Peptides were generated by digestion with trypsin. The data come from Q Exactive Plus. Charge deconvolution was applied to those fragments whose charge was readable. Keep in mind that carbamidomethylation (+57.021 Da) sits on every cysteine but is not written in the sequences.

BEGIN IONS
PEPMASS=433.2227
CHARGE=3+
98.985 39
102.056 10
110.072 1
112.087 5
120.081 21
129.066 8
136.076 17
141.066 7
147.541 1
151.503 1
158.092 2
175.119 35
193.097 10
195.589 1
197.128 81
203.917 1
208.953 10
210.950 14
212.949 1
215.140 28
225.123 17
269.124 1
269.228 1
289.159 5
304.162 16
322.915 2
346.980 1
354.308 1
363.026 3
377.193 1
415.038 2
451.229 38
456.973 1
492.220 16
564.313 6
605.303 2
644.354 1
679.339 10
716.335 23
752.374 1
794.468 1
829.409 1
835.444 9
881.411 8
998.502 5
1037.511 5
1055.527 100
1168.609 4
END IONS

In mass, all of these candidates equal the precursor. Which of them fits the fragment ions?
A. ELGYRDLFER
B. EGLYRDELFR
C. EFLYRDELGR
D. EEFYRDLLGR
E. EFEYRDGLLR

Candidate A. The b and y ions that match come to 9 for A, 6 for B, 2 for C, 2 for D and 2 for E.

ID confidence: high
Fragment ions: 1055.527 is y8+, 451.229 is y3+, 175.119 is y1+, 215.140 is a2+, 716.335 is b6-H2O+, 120.081 is imm F, 225.123 is b2-H2O+, 136.076 is imm Y, 304.162 is y2+, 492.220 is int. GYRD, 679.339 is y5+, 102.056 is a1+, 835.444 is y6+, 564.313 is y4+, 112.087 is imm R-NH3, 998.502 is y7+, 1037.511 is y8-H2O+, 1168.609 is y9+, 158.092 is y1-NH3+, 377.193 is int. GYR